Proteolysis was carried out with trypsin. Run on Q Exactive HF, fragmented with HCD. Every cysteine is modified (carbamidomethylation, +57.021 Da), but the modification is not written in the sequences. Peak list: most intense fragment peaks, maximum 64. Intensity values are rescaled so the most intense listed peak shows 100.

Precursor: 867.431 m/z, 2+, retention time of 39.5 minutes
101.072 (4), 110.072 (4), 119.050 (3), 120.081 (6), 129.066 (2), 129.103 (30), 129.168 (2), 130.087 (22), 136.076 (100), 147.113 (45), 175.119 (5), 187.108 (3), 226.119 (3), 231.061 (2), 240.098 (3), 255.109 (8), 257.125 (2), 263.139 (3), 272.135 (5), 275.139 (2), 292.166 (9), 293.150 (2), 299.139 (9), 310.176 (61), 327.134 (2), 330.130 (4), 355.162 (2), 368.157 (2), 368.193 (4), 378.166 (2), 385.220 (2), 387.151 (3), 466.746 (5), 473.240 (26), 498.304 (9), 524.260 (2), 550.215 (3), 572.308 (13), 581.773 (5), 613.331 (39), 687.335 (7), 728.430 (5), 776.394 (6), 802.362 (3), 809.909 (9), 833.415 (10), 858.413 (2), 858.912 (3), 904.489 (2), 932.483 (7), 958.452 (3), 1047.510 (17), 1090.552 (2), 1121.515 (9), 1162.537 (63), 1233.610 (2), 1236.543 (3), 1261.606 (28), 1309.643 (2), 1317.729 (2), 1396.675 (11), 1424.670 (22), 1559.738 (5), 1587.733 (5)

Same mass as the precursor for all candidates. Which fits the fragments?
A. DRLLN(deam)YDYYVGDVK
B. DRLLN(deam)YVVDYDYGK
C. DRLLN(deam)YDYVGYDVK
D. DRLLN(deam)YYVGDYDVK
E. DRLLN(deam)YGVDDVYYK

E, DRLLN(deam)YGVDDVYYK.

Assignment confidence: 0.99
Matched peaks: 136.076 = immonium Y | 1162.537 = b10+ | 310.176 = y2+ | 147.113 = y1+ | 613.331 = b5+ | 129.103 = y1-H2O+ | 1261.606 = b11+ | 473.240 = y3+ | 130.087 = y1-NH3+ | 1424.670 = b12+ | 1047.510 = b9+ | 572.308 = y4+ | 1396.675 = a12+ | 833.415 = b7+ | 498.304 = b4+ | 292.166 = y2-H2O+ | 299.139 = internal YY-CO | 809.909 = y13++ | 1121.515 = y9+ | 255.109 = b2-NH3+ | 932.483 = b8+ | 687.335 = y5+ | 776.394 = b6+ | 1587.733 = b13+ | 581.773 = b10++ | 1559.738 = a13+ | 272.135 = b2+ | 466.746 = b8++ | 368.193 = b3-NH3+ | 330.130 = internal VDD | 387.151 = internal GVDD | 263.139 = internal VY | 802.362 = y6+ | 1236.543 = y10+ | 858.912 = precursor-NH3++ | 958.452 = y8+ | 327.134 = internal YY | 231.061 = internal DD | 293.150 = y2-NH3+ | 904.489 = a8+ | 385.220 = b3+ | 858.413 = precursor-H2O++ | 378.166 = internal DVY | 1233.610 = a11+ | 524.260 = b9++